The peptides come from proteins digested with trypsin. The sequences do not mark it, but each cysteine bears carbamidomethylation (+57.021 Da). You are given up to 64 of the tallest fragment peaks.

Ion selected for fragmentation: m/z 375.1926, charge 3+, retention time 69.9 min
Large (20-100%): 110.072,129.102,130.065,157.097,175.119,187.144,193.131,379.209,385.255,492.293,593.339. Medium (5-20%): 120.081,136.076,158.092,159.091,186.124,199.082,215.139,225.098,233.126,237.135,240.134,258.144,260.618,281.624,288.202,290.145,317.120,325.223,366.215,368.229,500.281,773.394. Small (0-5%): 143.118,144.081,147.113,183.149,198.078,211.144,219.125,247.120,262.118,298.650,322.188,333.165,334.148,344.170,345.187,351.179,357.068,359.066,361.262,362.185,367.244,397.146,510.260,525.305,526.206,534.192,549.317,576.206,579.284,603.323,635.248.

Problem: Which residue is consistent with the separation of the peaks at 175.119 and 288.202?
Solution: The step is 113.083; leucine or isoleucine (L/I) has residue mass 113.084 and matches it.

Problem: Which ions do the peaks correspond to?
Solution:
* 175.119 = y_1 +R
* 288.202 = y_2 +L
* 385.255 = y_3 +P
* 193.131 = y_3^2
* 500.281 = y_4 +D
* 773.394 = y_6 +SW
* 351.179 = b_3 +NVH
* 158.092 = y_1-NH3
* 367.244 = y_3-H2O
* 368.229 = y_3-NH3
* 333.165 = b_3-H2O
* 334.148 = b_3-NH3
* 186.124 = a_2
* 526.206 = internal HSWD
* 110.072 = immonium H
* 159.091 = immonium W

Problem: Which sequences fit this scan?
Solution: NVHSWDPLR, very high

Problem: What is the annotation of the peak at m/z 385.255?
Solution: m/z 385.255: y_3, the last 3 residues (PLR), charge 1+.